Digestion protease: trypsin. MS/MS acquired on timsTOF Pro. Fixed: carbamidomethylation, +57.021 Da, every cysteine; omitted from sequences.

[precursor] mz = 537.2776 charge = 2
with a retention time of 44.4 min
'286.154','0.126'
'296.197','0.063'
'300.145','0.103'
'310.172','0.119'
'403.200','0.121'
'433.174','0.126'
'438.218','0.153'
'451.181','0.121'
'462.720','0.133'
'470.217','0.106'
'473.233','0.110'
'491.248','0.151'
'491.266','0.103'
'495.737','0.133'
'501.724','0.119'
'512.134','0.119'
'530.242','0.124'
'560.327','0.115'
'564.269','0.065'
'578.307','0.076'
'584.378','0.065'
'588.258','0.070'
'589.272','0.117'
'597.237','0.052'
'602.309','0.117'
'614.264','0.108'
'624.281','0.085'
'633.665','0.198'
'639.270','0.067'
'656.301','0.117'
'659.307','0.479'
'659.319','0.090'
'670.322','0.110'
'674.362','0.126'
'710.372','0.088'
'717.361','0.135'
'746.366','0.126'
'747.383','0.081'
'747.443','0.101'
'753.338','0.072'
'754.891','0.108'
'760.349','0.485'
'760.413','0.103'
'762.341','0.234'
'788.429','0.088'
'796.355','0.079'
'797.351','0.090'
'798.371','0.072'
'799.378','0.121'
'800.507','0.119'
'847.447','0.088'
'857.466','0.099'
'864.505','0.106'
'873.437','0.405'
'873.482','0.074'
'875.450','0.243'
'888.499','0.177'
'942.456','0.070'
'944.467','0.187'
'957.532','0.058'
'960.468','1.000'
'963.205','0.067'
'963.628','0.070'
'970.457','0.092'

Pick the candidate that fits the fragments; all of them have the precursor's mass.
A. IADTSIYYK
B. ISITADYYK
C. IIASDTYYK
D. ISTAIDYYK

It's B: ISITADYYK.

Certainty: high
Annotated peaks: 296.197 is b3-H2O, 310.172 is y2, 451.181 is internal-TADY, 473.233 is y3, 588.258 is y4, 659.307 is y5, 746.366 is b7-H2O, 760.349 is y6, 873.437 is y7, 942.456 is y8-H2O, 960.468 is y8